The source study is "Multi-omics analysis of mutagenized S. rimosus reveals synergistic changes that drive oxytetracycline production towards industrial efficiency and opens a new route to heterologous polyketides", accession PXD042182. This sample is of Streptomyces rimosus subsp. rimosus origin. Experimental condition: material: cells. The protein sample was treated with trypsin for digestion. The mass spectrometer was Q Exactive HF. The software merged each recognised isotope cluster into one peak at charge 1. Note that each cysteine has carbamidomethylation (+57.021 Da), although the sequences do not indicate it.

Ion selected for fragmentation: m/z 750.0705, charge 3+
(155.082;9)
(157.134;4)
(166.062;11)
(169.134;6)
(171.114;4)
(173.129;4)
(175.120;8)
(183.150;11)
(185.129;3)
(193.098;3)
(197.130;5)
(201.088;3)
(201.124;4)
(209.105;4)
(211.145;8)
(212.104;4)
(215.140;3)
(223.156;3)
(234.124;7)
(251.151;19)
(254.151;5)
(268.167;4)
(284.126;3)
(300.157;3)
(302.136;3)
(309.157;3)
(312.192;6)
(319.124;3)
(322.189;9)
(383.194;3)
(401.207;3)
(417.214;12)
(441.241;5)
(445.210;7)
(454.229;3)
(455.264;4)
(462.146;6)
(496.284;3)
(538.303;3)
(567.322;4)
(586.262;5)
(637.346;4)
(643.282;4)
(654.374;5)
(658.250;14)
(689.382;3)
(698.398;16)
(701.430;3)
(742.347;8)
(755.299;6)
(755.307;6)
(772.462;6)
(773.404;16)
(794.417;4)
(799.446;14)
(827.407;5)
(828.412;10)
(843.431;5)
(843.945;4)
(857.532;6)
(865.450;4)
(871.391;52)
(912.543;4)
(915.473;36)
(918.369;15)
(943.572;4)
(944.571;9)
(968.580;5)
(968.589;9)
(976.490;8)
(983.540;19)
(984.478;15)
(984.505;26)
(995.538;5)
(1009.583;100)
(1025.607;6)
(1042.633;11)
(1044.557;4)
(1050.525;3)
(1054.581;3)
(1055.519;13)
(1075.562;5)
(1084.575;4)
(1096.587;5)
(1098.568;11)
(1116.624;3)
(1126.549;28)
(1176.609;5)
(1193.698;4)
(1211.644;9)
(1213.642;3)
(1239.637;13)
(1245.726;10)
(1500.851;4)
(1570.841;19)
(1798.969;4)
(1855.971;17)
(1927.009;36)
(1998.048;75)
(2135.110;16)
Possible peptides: {"IHAAGLDSFAGAGAELLPERPR": "90%"}
Modified residues: none; Monoisotopic mass: 2247.1760 Da; Bonds covered: 9 of 21; Organism: Streptomyces rimosus; Order taken from the database: G5-L6, S8-A14, E15-L17, P18-P21
Assignments: 175.120 [y1] | 654.374 [y5] | 1009.583 [y8] | 1570.841 [y15] | 843.431 [y16++] | 1855.971 [y18] | 1927.009 [y19] | 1998.048 [y20] | 2135.110 [y21] | 251.151 [b2] | 322.189 [b3] | 637.346 [y5-NH3] | 223.156 [a2]
Another precursor seems to contribute: RANEDGVELAALPITPQQVAR, 3+, precursor 750.07. Ions: 586.262 [b5] | 643.282 [b6] | 698.398 [y6] | 742.347 [b7] | 799.446 [y7] | 871.391 [b8] | 984.478 [b9] | 1055.519 [b10] | 1126.549 [b11] | 1193.698 [y11] | 1239.637 [b12]